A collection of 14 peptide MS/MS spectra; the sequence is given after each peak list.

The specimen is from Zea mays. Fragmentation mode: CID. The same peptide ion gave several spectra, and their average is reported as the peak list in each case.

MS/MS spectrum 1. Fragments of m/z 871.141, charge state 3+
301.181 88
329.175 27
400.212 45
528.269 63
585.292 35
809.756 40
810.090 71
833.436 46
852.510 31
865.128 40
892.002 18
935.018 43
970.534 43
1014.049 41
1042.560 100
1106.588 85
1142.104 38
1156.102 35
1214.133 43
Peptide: IAGSAQGSASSSLISWQKPIELVPGK, 0.90
Monoisotopic mass: 2610.4017 Da
Intensity explained: 89%
Order not shown by the fragments: G3-S4, S10-K18, P19-V23, P24-K26
Ion assignments:
* 1042.560 = y20++
* 301.181 = y3
* 810.090 = y24+++ isotope
* 528.269 = b6
* 833.436 = y25+++
* 400.212 = b5
* 1214.133 = y24++
* 970.534 = y18++
* 935.018 = y17++
* 1014.049 = y19++
* 865.128 = p-H2O+++
* 809.756 = y24+++
* 1142.104 = y22++
* 585.292 = b7
* 1156.102 = b23++
* 852.510 = y8
* 329.175 = b4

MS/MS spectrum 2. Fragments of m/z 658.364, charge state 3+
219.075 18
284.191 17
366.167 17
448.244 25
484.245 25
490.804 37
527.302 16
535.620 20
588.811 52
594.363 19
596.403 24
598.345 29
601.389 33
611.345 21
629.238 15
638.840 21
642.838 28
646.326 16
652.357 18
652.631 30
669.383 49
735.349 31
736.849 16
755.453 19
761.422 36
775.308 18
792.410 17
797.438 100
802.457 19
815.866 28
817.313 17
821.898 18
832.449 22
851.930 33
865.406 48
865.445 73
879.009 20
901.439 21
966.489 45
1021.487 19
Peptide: KDLIGAAQPITPVM(ox)LDFK, 0.90
Monoisotopic mass: 1972.0703 Da
Intensity explained: 35%
Order not shown by the fragments: K1-G5, P9-I10, P12-K18
Ion assignments:
* 797.438 = b8
* 865.445 = y7
* 588.811 = y10++
* 669.383 = b7
* 966.489 = y8
* 598.345 = b6
* 652.357 = p-H2O+++
* 284.191 = int. LIG
* 527.302 = b5

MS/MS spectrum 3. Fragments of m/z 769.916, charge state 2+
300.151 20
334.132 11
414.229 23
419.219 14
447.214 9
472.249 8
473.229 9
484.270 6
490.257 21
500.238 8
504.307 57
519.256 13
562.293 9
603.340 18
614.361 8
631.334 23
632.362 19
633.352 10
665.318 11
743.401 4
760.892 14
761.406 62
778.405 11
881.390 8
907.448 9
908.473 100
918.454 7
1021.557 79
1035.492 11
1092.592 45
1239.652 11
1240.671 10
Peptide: LGEFALFEQPFIK, 0.99
Monoisotopic mass: 1537.8181 Da
Intensity explained: 80%
Order not shown by the fragments: L1-E3, P10-K13
Ion assignments:
* 908.473 = y7
* 1021.557 = y8
* 761.406 = y6
* 504.307 = y4
* 1092.592 = y9
* 631.334 = b6
* 300.151 = b3
* 632.362 = y5
* 603.340 = a6
* 419.219 = a4
* 760.892 = p-H2O++
* 334.132 = int. GEF
* 1035.492 = b9
* 1239.652 = y10
* 778.405 = b7
* 1240.671 = y10 isotope
* 907.448 = b8
* 447.214 = b4
* 500.238 = b5-H2O
* 743.401 = y6-H2O

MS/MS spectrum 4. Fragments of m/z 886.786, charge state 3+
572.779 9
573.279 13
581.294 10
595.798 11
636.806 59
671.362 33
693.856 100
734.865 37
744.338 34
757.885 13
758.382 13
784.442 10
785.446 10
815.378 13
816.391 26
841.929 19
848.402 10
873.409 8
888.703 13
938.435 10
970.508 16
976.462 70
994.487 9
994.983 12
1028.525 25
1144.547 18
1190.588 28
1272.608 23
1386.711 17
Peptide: KVDVTM(ox)SAQPAQPVYGGELPEGLQK, 0.90
Monoisotopic mass: 2657.3371 Da
Intensity explained: 83%
Order not shown by the fragments: K1-A8, P10-A11, P13-V14, P20-K25
Ion assignments:
* 693.856 = y13++
* 976.462 = b9
* 636.806 = b12++
* 734.865 = b14++
* 671.362 = y6
* 1190.588 = y11
* 816.391 = b15++
* 1272.608 = b12
* 841.929 = y16++
* 1144.547 = b11
* 1386.711 = y13
* 970.508 = y9
* 758.382 = y14++ isotope
* 573.279 = b11++ isotope
* 757.885 = y14++
* 994.983 = b19++ isotope
* 595.798 = y11++
* 848.402 = b8
* 784.442 = y7
* 572.779 = b11++
* 994.487 = b19++
* 873.409 = b17++

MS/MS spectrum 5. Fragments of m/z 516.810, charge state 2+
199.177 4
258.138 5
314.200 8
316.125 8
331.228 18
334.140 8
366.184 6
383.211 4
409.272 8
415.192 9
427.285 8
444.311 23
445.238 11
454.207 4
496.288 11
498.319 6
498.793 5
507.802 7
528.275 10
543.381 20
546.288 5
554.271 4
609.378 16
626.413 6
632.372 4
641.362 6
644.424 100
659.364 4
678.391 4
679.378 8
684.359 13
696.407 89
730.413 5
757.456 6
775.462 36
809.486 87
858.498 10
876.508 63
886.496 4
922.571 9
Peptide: GVTMTVLLAK, 0.99
Monoisotopic mass: 1031.6049 Da
Intensity explained: 53%
Order not shown by the fragments: G1-V2, L8-A9
Ion assignments:
* 644.424 = y6
* 876.508 = y8
* 775.462 = y7
* 444.311 = y4
* 543.381 = y5
* 331.228 = y3
* 684.359 = b7-H2O
* 445.238 = int. MTVL
* 858.498 = y8-H2O
* 334.140 = int. TMT
* 314.200 = y3-NH3
* 316.125 = int. TMT-H2O
* 427.285 = y4-NH3
* 507.802 = p-H2O++
* 626.413 = y6-H2O
* 757.456 = y7-H2O
* 258.138 = b3
* 886.496 = b9

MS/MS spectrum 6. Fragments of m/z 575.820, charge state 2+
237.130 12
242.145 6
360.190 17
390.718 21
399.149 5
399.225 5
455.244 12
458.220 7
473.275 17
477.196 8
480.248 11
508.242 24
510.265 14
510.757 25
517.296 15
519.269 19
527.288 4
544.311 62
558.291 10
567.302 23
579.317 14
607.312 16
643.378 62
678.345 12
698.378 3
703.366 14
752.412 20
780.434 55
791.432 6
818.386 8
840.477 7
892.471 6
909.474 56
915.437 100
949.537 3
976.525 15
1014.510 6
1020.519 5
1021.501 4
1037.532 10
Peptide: IQEHVALGQR, 0.99
Monoisotopic mass: 1149.6255 Da
Intensity explained: 67%
Order not shown by the fragments: G8-R10
Ion assignments:
* 544.311 = y5
* 643.378 = y6
* 909.474 = y8
* 780.434 = y7
* 510.757 = y9-NH3++
* 508.242 = b4
* 567.302 = p-NH3++
* 390.718 = y7++
* 519.269 = y9++
* 360.190 = y3
* 473.275 = y4
* 607.312 = b5
* 579.317 = a5
* 510.265 = y9-H2O++
* 678.345 = b6
* 455.244 = y8++
* 237.130 = int. HV
* 480.248 = b9-NH3++
* 1037.532 = y9
* 791.432 = b7
* 242.145 = b2
* 527.288 = y5-NH3

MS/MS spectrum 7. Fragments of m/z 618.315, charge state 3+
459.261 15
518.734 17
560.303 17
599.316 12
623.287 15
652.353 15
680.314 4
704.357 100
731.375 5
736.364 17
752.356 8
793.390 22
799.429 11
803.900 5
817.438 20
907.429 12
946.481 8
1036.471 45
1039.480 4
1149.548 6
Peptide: IHGWELGNELSGTGVGAR, 0.90
Monoisotopic mass: 1851.9228 Da
Intensity explained: 88%
Order not shown by the fragments: I1-E5, S11-G12, G14-R18
Ion assignments:
* 704.357 = y8
* 1036.471 = b9
* 793.390 = b7
* 817.438 = y9
* 518.734 = b9++
* 736.364 = b6
* 560.303 = y6
* 459.261 = y5
* 623.287 = b5
* 907.429 = b8
* 599.316 = y7-H2O
* 799.429 = y9-H2O
* 946.481 = y10
* 1149.548 = b10

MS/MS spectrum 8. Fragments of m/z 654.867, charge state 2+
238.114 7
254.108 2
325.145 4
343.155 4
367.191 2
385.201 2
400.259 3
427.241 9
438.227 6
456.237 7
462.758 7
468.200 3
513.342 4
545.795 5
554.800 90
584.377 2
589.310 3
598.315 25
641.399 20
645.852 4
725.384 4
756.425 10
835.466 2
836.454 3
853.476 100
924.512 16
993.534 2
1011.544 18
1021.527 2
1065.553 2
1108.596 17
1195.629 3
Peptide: ISPSAPDGALRPK, 0.99
Monoisotopic mass: 1307.7197 Da
Intensity explained: 95%
Order not shown by the fragments: P12-K13
Ion assignments:
* 853.476 = y8
* 554.800 = y11++
* 598.315 = y12++
* 641.399 = y6
* 1011.544 = y10
* 1108.596 = y11
* 924.512 = y9
* 756.425 = y7
* 427.241 = y8++
* 462.758 = y9++
* 456.237 = b5
* 438.227 = b5-H2O
* 545.795 = y11-H2O++
* 645.852 = p-H2O++
* 513.342 = y4
* 343.155 = int. SPSA
* 468.200 = int. PSAPD
* 836.454 = y8-NH3
* 400.259 = y3
* 589.310 = y12-H2O++
* 1195.629 = y12
* 584.377 = y5
* 367.191 = b4-H2O
* 385.201 = b4
* 835.466 = y8-H2O
* 1065.553 = b11
* 993.534 = y10-H2O

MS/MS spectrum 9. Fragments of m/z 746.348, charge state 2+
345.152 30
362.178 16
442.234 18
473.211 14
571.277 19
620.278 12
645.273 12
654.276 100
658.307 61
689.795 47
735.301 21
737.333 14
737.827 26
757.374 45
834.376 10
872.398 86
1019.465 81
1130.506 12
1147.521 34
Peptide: LAC(cam)QFDVSEHASK, 0.99
Monoisotopic mass: 1490.6824 Da
Intensity explained: 96%
Order not shown by the fragments: H10-K13
Ion assignments:
* 654.276 = y11++
* 872.398 = y8
* 1019.465 = y9
* 658.307 = y6
* 689.795 = y12++
* 757.374 = y7
* 1147.521 = y10
* 345.152 = b3
* 737.827 = p-NH3++
* 735.301 = b6
* 571.277 = y5
* 442.234 = y4
* 737.333 = p-H2O++
* 473.211 = b4
* 645.273 = y11-H2O++
* 620.278 = b5
* 834.376 = b7

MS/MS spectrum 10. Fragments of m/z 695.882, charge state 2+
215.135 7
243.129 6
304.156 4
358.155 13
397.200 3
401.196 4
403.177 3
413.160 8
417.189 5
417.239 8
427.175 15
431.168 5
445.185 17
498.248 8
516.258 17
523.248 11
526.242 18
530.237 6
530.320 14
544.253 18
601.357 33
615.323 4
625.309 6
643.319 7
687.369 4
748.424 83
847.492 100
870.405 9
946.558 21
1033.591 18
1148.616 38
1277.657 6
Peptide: LEDSVVFALIER, 0.99
Monoisotopic mass: 1389.7504 Da
Intensity explained: 90%
Order not shown by the fragments: E11-R12
Ion assignments:
* 847.492 = y7
* 748.424 = y6
* 1148.616 = y10
* 601.357 = y5
* 946.558 = y8
* 1033.591 = y9
* 544.253 = b5
* 526.242 = b5-H2O
* 516.258 = a5
* 445.185 = b4
* 427.175 = b4-H2O
* 530.320 = y4
* 358.155 = b3
* 417.239 = y3
* 643.319 = b6
* 215.135 = a2
* 243.129 = b2
* 625.309 = b6-H2O
* 1277.657 = y11
* 431.168 = int. EDSV
* 417.189 = a4
* 304.156 = y2
* 615.323 = a6
* 401.196 = int. DSVV

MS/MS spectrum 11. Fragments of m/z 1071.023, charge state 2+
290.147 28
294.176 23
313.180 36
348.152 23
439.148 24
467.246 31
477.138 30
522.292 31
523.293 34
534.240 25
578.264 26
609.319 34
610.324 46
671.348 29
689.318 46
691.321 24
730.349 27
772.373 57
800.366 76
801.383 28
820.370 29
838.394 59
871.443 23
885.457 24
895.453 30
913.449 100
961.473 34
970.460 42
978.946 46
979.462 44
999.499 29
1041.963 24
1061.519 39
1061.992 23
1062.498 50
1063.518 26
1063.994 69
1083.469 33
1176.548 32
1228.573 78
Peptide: IAAGATGEEIGGDQVYSDIFK, 0.99
Monoisotopic mass: 2140.0324 Da
Intensity explained: 53%
Order not shown by the fragments: I1-A2, A3-G4, A5-E9, G12-D13, D18-I19, F20-K21
Ion assignments:
* 913.449 = b10
* 1228.573 = y11
* 800.366 = b9
* 772.373 = y6
* 1062.498 = p-NH3++
* 978.946 = y19++
* 979.462 = y19++ isotope
* 970.460 = b11
* 313.180 = b4
* 609.319 = y5
* 522.292 = y4
* 467.246 = b6-H2O
* 895.453 = b10-H2O
* 999.499 = y8
* 820.370 = y15-NH3++
* 885.457 = a10
* 294.176 = y2
* 871.443 = y7
* 1061.992 = p-H2O++

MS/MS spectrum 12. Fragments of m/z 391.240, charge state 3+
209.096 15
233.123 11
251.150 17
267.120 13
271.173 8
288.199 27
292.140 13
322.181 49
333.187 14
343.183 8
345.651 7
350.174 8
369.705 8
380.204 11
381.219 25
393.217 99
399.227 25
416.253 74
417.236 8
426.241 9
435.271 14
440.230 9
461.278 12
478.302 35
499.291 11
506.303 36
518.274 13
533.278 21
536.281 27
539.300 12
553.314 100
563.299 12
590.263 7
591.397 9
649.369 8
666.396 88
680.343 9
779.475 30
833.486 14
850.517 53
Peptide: HALALLHQIR, 0.99
Monoisotopic mass: 1170.6986 Da
Intensity explained: 75%
Order not shown by the fragments: H1-A2
Ion assignments:
* 553.314 = y4
* 393.217 = b4
* 666.396 = y5
* 416.253 = y3
* 850.517 = y7
* 322.181 = b3
* 506.303 = b5
* 478.302 = a5
* 779.475 = y6
* 288.199 = y2
* 536.281 = y4-NH3
* 399.227 = y3-NH3
* 251.150 = int. LH
* 209.096 = b2
* 833.486 = y7-NH3
* 499.291 = b9++
* 271.173 = y2-NH3
* 649.369 = y5-NH3
* 417.236 = y7-NH3++

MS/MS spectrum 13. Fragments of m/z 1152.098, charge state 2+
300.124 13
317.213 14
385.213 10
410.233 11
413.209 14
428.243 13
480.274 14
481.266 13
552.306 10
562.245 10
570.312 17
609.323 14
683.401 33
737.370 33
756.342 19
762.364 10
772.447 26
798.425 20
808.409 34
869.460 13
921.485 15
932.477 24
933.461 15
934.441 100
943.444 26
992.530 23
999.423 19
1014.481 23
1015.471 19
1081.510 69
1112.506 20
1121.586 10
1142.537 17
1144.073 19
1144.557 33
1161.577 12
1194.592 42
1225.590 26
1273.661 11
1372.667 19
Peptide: GVATVAALDADAQQALAQEYGIK, 0.99
Monoisotopic mass: 2302.1805 Da
Intensity explained: 31%
Order not shown by the fragments: G1-V5, D11-Q14, G21-K23
Ion assignments:
* 808.409 = y7
* 737.370 = y6
* 683.401 = b8
* 992.530 = y9
* 798.425 = b9
* 570.312 = b7
* 921.485 = y8
* 317.213 = y3
* 609.323 = y5
* 480.274 = y4
* 869.460 = b10
* 481.266 = b6-H2O
* 428.243 = b5
* 410.233 = b5-H2O
* 552.306 = b7-H2O

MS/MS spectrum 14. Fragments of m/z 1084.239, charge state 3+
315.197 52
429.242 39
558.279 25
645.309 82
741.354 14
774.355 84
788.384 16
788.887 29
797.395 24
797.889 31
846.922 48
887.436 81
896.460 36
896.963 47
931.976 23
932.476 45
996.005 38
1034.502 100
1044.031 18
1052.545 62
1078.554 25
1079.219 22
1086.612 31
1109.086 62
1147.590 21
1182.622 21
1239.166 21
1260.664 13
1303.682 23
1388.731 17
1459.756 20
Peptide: IVC(cam)IHGPITDDTASLVVAQLLFLESENPAK, 0.90
Monoisotopic mass: 3249.6955 Da
Intensity explained: 94%
Order not shown by the fragments: I1-L15, P28-K30
Ion assignments:
* 1034.502 = y9
* 774.355 = y7
* 645.309 = y6
* 887.436 = y8
* 1109.086 = b21++
* 1052.545 = b20++
* 315.197 = y3
* 846.922 = b16++
* 896.963 = b17++ isotope
* 932.476 = b18++ isotope
* 429.242 = y4
* 996.005 = b19++
* 896.460 = b17++
* 797.889 = b15++ isotope
* 788.887 = b15-H2O++ isotope
* 558.279 = y5
* 1078.554 = p-NH3+++
* 797.395 = b15++
* 931.976 = b18++
* 1303.682 = b24++
* 1147.590 = y10
* 1182.622 = b22++
* 1239.166 = b23++
* 1459.756 = y13
* 1044.031 = b20-NH3++
* 1388.731 = y12
* 788.384 = b15-H2O++
* 1260.664 = y11